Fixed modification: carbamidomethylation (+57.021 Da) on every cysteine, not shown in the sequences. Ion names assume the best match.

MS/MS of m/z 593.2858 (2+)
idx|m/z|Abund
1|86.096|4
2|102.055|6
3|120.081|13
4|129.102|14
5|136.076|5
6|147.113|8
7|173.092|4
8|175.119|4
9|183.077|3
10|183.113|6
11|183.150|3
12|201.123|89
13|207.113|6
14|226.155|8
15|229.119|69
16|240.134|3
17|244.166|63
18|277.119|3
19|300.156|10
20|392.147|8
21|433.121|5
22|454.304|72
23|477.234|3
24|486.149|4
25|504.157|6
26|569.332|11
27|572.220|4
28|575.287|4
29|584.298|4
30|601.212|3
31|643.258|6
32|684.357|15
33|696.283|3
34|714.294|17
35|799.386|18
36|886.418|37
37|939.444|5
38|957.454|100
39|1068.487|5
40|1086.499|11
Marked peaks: immonium L/I (86.096) | immonium E (102.055) | y1-H2O (129.102) | y1 (147.113) | a2 (201.123) | y2-H2O (226.155) | b2 (229.119) | y2 (244.166) | b3 (300.156) | int. SDDD (433.121) | y4 (454.304) | y5 (569.332) | y6 (684.357) | y7 (799.386) | y8 (886.418) | y9-H2O (939.444) | y9 (957.454) | y10-H2O (1068.487) | y10 (1086.499)
Candidate: VEASDDDPLPK [0.99]
Formula: C50H80N12O21
Theoretical neutral mass: 1184.5561 Da
Precursor error: +0.8 ppm
Explained intensity: 83%
Bonds covered: 9 of 10
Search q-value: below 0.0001
Protein match: Altered inheritance of mitochondria protein 32 (KIW84_035263, A0A9D4Y389)
Residues whose order the peaks leave open: P8-L9

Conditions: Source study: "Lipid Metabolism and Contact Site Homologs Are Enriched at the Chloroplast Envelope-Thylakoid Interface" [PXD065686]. Sampled organism(s): Lathyrus oleraceus. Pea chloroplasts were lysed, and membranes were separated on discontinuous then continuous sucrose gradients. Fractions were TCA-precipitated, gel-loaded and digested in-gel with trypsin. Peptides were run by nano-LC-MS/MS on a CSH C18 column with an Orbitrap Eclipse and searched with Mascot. The digesting enzyme was trypsin. Data acquired on Orbitrap Eclipse.